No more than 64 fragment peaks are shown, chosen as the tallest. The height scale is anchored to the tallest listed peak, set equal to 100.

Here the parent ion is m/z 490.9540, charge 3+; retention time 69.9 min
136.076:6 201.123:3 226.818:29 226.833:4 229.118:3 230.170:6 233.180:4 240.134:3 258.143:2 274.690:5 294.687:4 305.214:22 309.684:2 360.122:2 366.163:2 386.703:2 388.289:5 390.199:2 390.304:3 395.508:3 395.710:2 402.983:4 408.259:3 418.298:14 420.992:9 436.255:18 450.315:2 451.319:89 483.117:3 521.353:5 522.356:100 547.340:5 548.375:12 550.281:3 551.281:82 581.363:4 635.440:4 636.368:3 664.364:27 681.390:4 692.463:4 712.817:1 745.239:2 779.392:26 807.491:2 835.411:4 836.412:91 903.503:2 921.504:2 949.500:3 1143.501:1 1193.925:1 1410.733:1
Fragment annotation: 451.319: y1 +K[+304.2071]; 522.356: y2 +A; 635.440: y3 +L; 692.463: y4 +G; 807.491: y5 +D; 436.255: b1 +[+304.2071]-M; 551.281: b2 +D; 664.364: b3 +L; 779.392: b4 +D; 836.412: b5 +G; 949.500: b6 +L; 408.259: a1; 636.368: a3; 921.504: a6; 201.123: int. DL-CO; 229.118: int. DL; 305.214: whole tag
Match: [+304.2071]-MDLDGLAK[+304.2071]
Assignment confidence: 0.99
Other candidates: n/a
Modifications: a TMTpro tag on the N-terminus and a TMTpro tag on K8
Calculated monoisotopic mass: 1469.8409 Da
Precursor error: -0.5 ppm
Matched intensity: 75%
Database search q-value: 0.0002
Order not fixed by the main ion series: none

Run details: The digest was prepared with trypsin. Which instrument? Orbitrap Fusion Lumos.